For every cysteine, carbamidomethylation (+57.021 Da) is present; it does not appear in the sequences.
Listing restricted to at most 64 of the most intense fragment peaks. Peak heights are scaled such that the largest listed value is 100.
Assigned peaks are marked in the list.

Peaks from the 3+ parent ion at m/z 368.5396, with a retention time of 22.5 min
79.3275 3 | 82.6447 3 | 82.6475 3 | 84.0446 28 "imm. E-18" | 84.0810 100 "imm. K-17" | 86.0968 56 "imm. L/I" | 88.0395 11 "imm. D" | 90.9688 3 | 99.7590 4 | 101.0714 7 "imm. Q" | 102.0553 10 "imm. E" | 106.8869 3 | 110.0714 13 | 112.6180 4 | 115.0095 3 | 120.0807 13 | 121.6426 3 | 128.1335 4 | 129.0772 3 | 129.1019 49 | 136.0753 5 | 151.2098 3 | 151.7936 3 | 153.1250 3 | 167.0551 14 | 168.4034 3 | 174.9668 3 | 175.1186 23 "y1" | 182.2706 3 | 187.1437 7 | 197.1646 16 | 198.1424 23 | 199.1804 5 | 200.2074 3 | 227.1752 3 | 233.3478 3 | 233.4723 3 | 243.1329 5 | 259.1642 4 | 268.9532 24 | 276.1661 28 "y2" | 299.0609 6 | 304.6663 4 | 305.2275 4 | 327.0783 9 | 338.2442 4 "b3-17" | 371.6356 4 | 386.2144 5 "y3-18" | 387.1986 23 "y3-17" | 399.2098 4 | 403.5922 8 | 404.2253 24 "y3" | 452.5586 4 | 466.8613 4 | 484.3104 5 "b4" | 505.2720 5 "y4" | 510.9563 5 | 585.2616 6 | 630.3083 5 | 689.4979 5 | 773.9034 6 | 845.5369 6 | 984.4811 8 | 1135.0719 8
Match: KILEDTQTR
Conf.: 0.99
Alternatives: none
Modifications: none
Formula: C46H82N14O17
Explained intensity: 49%
Bonds covered: 5 of 8
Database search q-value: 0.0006
Organism: Schistosoma mansoni

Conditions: This one is from Schistosoma mansoni. Sample conditions: material: esophageal fragment of adult worm; time: adult, 45 days after mouse infection. Enzyme: trypsin. The peptides were measured on Q Exactive HF.